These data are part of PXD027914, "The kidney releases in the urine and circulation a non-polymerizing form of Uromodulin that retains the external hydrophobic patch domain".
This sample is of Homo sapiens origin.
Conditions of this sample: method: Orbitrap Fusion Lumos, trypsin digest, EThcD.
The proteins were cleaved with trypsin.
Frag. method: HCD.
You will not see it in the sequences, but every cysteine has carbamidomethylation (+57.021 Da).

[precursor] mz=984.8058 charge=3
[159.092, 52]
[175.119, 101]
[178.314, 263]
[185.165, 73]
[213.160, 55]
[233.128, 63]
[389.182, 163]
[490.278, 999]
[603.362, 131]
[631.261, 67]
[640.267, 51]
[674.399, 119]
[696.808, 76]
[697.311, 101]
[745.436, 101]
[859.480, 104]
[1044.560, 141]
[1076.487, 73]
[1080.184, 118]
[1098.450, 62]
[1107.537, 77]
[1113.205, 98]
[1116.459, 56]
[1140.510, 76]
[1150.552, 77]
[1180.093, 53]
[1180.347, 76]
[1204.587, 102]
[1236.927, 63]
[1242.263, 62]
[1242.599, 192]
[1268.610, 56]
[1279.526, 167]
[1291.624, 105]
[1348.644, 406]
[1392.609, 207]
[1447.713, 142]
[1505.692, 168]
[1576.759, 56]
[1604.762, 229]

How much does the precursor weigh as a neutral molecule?
That works out to 2951.396 Da: (m/z − 1.00728) × 3.

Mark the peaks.
175.12: y1 +R; 490.28: y4 +PAF; 603.36: y5 +L; 674.40: y6 +A; 745.44: y7 +A; 859.48: y8 +N; 1044.56: y10 +GQ; 1204.59: y11 +C; 1291.62: y12 +S; 1348.64: y13 +G; 1447.71: y14 +V; 697.31: b5; 1116.46: b9; 1279.53: b10 +Y; 640.27: b10^2+; 1392.61: b11 +L; 696.81: b11^2+; 1505.69: b12 +L; 1604.76: b13 +V; 1098.45: b9-H2O; 631.26: b10-H2O^2+; 1576.76: a13; 185.17: int LV-CO; 213.16: int LV

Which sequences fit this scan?
#1 RFDFMGTCTYLLVGSCGQNAALPAFR 99%

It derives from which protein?
IgGFc-binding protein (FCGBP, Q9Y6R7), residues 879 to 904.

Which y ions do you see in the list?
y1, y4, y5, y6, y7, y8, y10, y11, y12, y13 and y14.

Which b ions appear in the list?
b5, b9, b10, b11, b12 and b13.